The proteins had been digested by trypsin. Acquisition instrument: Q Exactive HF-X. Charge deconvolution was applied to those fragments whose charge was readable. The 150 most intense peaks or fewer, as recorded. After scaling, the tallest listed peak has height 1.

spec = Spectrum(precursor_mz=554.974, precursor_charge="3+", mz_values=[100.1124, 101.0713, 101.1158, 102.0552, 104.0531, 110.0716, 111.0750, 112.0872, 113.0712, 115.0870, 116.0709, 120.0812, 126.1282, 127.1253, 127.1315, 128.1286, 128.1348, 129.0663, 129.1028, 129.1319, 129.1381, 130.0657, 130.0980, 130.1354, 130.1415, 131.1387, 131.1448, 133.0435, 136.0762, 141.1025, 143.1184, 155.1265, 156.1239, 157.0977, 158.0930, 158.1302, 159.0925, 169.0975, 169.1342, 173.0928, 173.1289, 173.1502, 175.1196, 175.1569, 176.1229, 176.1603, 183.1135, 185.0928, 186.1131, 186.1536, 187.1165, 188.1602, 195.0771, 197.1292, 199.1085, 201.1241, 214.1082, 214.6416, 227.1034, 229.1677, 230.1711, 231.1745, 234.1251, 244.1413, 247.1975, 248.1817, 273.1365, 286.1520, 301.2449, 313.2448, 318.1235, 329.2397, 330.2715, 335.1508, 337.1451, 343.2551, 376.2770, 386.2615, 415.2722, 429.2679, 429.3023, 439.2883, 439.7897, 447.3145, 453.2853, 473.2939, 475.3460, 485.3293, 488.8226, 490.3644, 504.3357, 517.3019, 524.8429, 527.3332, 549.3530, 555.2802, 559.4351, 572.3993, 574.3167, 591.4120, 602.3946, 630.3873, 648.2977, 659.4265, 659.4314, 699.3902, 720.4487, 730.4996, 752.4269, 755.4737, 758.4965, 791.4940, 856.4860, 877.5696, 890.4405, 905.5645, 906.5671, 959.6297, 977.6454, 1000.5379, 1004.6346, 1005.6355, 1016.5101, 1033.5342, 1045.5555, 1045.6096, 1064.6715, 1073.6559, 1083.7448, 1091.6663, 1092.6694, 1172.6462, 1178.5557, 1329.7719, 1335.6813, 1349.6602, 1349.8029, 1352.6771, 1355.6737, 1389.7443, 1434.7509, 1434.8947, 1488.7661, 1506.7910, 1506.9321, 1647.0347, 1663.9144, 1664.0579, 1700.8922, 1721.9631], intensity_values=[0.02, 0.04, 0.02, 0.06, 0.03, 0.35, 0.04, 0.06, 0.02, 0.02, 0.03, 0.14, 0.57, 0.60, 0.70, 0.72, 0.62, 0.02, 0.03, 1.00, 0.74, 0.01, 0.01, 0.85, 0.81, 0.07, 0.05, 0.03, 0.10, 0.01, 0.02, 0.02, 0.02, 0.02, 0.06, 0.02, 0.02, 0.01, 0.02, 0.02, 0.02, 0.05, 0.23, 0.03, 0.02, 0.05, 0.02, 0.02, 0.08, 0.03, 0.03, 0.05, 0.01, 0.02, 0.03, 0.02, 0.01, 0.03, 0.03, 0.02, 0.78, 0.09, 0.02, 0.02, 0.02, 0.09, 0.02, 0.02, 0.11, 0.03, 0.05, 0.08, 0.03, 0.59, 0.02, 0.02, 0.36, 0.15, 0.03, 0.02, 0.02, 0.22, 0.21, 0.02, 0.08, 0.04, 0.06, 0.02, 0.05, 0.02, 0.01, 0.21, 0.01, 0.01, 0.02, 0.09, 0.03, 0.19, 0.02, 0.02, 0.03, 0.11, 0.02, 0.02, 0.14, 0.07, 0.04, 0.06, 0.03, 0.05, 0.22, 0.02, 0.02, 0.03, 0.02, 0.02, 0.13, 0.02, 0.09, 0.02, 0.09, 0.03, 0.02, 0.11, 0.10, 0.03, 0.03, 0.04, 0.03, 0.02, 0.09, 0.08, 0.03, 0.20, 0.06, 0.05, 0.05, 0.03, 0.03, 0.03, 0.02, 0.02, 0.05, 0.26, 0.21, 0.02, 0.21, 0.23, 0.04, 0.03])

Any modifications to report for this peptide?
Yes. To report: a TMT 6/10/11-plex tag on the N-terminus, a TMT 6/10/11-plex tag on K7 and carbamidomethylation on C9.

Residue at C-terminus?
Arginine, written R.

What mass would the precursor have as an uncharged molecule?
1661.900 Da, i.e. (m/z − 1.00728) × 3.

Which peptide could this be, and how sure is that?
[+229.1629]-VGMLPEK[+229.1629]DC[+57.0215]R (0.99)

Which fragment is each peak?
129.1319 (reporter); 130.1354 (reporter); 130.1415 (reporter); 230.1711 (cleaved tag); 129.1381 (reporter); 128.1286 (reporter); 127.1315 (reporter); 128.1348 (reporter); 127.1253 (reporter); 335.1508 (y2); 126.1282 (reporter); 175.1196 (y1); 517.3019 (b3); 386.2615 (b2); 301.2449 (a1); 1033.5342 (y6); 630.3873 (b4); 231.1745 (cleaved tag M+1); 329.2397 (b1); 699.3902 (int(PEK[+229.1629]D)); 131.1387 (reporter); 102.0552 (imm E); 112.0872 (imm R-NH3); 158.0930 (y1-NH3); 318.1235 (y2-NH3); 131.1448 (reporter); 602.3946 (a4); 133.0435 (imm C(cam)); 104.0531 (imm M); 176.1229 (y1 M+1); 1016.5101 (y6-NH3); 856.4860 (b6)

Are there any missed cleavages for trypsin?
Yes; the enzyme missed 1, after K7.